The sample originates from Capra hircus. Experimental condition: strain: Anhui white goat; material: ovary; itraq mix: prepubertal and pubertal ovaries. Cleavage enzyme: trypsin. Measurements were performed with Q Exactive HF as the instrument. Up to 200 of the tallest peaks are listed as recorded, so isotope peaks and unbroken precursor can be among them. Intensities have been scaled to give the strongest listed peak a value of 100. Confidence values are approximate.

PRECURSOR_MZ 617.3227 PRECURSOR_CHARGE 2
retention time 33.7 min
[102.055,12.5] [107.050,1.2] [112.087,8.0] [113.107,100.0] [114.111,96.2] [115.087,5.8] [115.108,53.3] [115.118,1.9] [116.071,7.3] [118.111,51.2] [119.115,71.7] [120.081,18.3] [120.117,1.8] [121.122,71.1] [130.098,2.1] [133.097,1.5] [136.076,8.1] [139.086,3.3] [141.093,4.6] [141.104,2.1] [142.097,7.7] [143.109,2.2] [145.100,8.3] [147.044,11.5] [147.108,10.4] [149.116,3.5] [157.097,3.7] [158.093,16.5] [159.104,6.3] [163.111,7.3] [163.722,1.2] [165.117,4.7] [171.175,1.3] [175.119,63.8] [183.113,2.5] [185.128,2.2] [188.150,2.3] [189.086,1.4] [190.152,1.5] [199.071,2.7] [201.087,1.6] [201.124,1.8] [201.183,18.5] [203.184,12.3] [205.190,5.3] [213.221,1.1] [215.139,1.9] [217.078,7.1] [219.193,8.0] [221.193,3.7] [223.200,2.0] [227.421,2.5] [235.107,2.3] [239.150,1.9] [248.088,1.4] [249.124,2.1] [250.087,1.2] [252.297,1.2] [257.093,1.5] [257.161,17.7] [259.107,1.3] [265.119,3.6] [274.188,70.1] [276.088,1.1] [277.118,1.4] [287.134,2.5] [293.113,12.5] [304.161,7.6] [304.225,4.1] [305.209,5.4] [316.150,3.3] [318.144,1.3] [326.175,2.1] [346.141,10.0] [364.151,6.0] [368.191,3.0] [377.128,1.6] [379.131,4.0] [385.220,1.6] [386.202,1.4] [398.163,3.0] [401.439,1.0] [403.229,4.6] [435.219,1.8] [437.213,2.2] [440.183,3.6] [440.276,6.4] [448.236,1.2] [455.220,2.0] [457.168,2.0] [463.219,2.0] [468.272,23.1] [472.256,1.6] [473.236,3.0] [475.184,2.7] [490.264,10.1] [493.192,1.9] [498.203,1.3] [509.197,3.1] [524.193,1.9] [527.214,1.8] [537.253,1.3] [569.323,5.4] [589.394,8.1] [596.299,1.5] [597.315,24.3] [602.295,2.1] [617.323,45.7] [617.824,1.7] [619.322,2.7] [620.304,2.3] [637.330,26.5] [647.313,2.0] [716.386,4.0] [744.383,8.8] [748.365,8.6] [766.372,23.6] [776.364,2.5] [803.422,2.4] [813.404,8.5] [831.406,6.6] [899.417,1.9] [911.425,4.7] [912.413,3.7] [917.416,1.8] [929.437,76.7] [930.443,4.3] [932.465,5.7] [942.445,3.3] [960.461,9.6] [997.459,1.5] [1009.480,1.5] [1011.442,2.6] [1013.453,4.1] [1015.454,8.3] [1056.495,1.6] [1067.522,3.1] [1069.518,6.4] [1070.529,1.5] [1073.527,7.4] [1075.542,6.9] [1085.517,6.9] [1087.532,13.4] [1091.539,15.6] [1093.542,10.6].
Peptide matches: {"[iTRAQ8plex]-YEFSEVR": "99%"}
Mods: an iTRAQ 8-plex tag on the N-terminus | Theoretical neutral mass: 1232.6344 Da | Share of listed intensity explained: 65% | Cleavages seen: 6 of 6 | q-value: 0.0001
Interpreted peaks: 175.119 (y1), 274.188 (y2), 403.229 (y3), 490.264 (y4), 637.330 (y5), 766.372 (y6), 468.272 (b1), 597.315 (b2), 744.383 (b3), 960.461 (b5), 158.093 (y1-NH3), 257.161 (y2-NH3), 385.220 (y3-H2O), 386.202 (y3-NH3), 472.256 (y4-H2O), 473.236 (y4-NH3), 619.322 (y5-H2O), 620.304 (y5-NH3), 748.365 (y6-H2O), 813.404 (b4-H2O), 942.445 (b5-H2O), 440.276 (a1), 569.323 (a2), 716.386 (a3), 932.465 (a5), 617.323 (prec++), 235.107 (int(FS)), 249.124 (int(EF-CO)), 259.107 (int(EF-H2O)), 277.118 (int(EF)), 316.150 (int(SEV)), 346.141 (int(EFS-H2O)), 364.151 (int(EFS)), 463.219 (int(FSEV)), 493.192 (int(EFSE)), 102.055 (immonium E), 112.087 (immonium R-NH3), 136.076 (immonium Y), 113.107 (reporter ion), 114.111 (reporter ion), 115.108 (reporter ion), 115.118 (reporter ion), 118.111 (reporter ion), 119.115 (reporter ion), 120.117 (reporter ion), 121.122 (reporter ion), 617.824 (prec++ 13C)